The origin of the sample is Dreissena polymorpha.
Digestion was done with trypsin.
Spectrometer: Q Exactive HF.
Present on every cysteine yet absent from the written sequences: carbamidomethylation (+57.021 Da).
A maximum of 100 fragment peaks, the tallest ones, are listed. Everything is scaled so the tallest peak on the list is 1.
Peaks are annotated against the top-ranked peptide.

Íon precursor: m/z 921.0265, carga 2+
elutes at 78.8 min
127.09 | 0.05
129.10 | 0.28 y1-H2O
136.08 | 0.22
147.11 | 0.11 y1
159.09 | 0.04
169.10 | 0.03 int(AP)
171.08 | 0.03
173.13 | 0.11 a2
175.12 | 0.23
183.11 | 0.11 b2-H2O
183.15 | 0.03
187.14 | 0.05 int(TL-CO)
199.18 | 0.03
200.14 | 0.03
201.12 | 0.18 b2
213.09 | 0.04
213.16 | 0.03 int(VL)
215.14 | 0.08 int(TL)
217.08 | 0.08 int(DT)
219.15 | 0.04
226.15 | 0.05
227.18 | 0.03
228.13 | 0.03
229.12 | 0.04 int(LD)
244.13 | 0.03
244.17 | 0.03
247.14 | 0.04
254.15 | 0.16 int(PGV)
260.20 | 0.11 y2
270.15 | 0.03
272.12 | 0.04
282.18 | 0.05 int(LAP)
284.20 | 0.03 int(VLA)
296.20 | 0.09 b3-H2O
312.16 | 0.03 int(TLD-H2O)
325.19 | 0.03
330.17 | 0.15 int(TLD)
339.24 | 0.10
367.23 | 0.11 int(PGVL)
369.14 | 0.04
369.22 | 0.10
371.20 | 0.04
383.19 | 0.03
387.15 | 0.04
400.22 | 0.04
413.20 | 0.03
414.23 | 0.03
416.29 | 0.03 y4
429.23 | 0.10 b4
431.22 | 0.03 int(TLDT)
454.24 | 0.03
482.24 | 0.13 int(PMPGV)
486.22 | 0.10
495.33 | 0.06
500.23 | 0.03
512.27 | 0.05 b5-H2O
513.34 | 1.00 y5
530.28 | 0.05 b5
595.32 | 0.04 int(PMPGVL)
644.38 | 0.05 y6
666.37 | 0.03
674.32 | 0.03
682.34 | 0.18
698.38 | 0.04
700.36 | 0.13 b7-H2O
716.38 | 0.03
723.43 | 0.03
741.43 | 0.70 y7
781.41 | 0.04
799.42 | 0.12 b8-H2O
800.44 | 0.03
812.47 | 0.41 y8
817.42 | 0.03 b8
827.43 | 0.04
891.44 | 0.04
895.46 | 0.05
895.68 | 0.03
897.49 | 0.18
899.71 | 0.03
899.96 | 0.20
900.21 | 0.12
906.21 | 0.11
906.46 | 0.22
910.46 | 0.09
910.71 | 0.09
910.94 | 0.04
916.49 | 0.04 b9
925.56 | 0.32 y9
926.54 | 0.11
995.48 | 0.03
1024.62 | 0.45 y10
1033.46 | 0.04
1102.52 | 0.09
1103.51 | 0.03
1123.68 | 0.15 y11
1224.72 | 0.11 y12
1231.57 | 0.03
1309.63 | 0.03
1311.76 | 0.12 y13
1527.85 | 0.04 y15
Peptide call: VTLDTSTVVLAPMPGVLK (0.99)
Modified residues: none; Elemental formula: C83H145N19O25S; Mass error: +0.3 ppm; Matched intensity: 61%; Bond coverage: 15 of 17; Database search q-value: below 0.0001; Protein: Propionyl-CoA carboxylase alpha chain, mitochondrial (DPMN_138067, A0A9D4JEA1); Organism: Dreissena polymorpha; Order taken from the database: V1-T2, G15-V16